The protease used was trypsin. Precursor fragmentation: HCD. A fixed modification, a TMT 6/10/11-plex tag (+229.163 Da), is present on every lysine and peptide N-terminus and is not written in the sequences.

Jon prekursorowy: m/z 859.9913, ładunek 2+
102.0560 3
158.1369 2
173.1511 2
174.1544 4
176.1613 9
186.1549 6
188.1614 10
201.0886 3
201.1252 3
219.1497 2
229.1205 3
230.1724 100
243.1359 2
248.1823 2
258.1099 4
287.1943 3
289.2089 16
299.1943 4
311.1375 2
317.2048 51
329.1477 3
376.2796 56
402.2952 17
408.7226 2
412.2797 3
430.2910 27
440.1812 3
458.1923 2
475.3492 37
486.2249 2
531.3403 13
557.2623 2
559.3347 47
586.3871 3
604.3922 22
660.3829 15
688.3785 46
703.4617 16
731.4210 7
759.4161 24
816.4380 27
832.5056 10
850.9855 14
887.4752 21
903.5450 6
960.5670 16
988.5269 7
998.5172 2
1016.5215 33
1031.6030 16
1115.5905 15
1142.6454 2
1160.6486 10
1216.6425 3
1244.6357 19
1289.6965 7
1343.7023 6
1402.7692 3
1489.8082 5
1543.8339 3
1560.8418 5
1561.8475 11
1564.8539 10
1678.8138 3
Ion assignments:
whole tag 230.1724
y_1 376.2796
b_1 317.2048
b_3 559.3347
b_4 688.3785
y_2 475.3492
b_8 1016.5215
b_6 816.4380
b_2 430.2910
b_5 759.4161
y_3 604.3922
b_7 887.4752
b_10 1244.6357
a_2 402.2952
y_8 1031.6030
y_4 703.4617
y_7 960.5670
a_1 289.2089
b_9 1115.5905
a_4 660.3829
p-18^2 850.9855
a_3 531.3403
y_5 832.5056
y_9 1160.6486
a_8 988.5269
a_5 731.4210
y_10 1289.6965
y_6 903.5450
b_11 1343.7023
EAG internal 258.1099
EV internal 229.1205
y_11 1402.7692
b_2-18 412.2797
y_3-18 586.3871
a_10 1216.6425
EA internal 201.0886
EAGA internal 329.1477
immonium E 102.0560
EV-28 internal 201.1252
LE internal 243.1359
y_9-18 1142.6454
b_8-18 998.5172
Peptide: SLEEAGAEVEVK
Confidence: high
Other candidates: none in contention
Chemical formula: C69[13C]8H129N15[15N]2O26
Theoretical neutral mass: 1717.9504 Da
Precursor error: +10.3 ppm
Explained intensity: 89%
Bond coverage: 11 of 11
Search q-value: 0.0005